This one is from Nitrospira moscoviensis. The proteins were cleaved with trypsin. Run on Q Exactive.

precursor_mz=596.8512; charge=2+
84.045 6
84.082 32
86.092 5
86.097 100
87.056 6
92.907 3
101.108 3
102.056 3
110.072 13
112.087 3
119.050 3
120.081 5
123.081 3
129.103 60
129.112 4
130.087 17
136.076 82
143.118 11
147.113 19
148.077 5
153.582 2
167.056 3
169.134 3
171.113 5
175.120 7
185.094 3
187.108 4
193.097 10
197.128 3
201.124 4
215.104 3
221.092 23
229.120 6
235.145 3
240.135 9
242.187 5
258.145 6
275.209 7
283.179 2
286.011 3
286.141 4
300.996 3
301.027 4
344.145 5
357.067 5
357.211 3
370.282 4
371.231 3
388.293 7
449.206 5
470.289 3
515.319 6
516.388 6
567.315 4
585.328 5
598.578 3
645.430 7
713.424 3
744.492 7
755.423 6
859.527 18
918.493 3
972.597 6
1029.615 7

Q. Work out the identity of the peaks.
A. 147.11 = y1, 275.21 = y2, 388.29 = y3, 516.39 = y4, 645.43 = y5, 744.49 = y6, 859.53 = y7, 972.60 = y8, 515.32 = y9^2, 221.09 = b2, 449.21 = b4, 918.49 = b8, 129.10 = y1-18, 130.09 = y1-17, 370.28 = y3-18, 193.10 = a2, 143.12 = int. GI-28, 171.11 = int. GI, 187.11 = int. DV-28, 201.12 = int. ID-28, 215.10 = int. DV, 229.12 = int. ID, 240.14 = int. EK-18, 242.19 = int. KL, 258.15 = int. EK, 286.14 = int. GID, 344.15 = int. DVE, 357.21 = int. VEK, 371.23 = int. EKL, 84.05 = imm. E-18, 84.08 = imm. K-17, 86.10 = imm. L/I, 101.11 = imm. K, 102.06 = imm. E, 136.08 = imm. Y

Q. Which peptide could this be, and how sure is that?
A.
1. YGIDVEKLKK (confidence 99%)

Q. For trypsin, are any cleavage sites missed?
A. Yes; the enzyme missed 2, after K7 and K9.